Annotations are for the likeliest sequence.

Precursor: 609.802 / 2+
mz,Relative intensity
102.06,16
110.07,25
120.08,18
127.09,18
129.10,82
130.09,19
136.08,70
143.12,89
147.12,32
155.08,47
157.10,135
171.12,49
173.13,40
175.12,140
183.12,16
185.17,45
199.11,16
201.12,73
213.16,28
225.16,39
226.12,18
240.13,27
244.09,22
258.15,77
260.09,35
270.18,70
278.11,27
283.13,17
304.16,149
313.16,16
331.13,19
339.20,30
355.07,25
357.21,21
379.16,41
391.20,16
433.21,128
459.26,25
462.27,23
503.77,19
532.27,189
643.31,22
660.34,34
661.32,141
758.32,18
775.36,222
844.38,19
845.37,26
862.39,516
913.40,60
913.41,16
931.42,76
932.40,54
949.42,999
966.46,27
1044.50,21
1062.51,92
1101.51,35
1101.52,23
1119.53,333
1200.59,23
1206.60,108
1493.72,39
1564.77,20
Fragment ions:
| m/z | ion |
|---|---|
| 175.12 | y(1) |
| 304.16 | y(2) |
| 433.21 | y(3) |
| 532.27 | y(4) |
| 661.32 | y(5) |
| 775.36 | y(6) |
| 862.39 | y(7) |
| 949.42 | y(8) |
| 1062.51 | y(9) |
| 1119.53 | y(10) |
| 157.10 | b(2) |
| 270.18 | b(3) |
| 357.21 | b(4) |
| 643.31 | y(5)-18 |
| 844.38 | y(7)-18 |
| 845.37 | y(7)-17 |
| 931.42 | y(8)-18 |
| 932.40 | y(8)-17 |
| 1101.51 | y(10)-18 |
| 339.20 | b(4)-18 |
| 201.12 | internal LS |
| 240.13 | internal GLS-18 |
| 244.09 | internal NE |
| 258.15 | internal GLS |
| 331.13 | internal SNE |
Candidate sequences: {"VGLSSNEVEER": "secure, 99%"}
Mods: none; Chemical formula: C49H83N15O21; Monoisotopic mass: 1217.5888 Da; Explained intensity: 74%; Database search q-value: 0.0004; Taxon: Trypanosoma brucei; Residues the ladder does not order: none

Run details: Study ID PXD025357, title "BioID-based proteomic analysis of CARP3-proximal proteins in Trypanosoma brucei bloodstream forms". Species of origin: Trypanosoma brucei. Protein cleavage by trypsin. Tandem mass spectra were obtained on Q Exactive. Where isotope peaks gave a fragment's charge, it was converted to its singly charged m/z.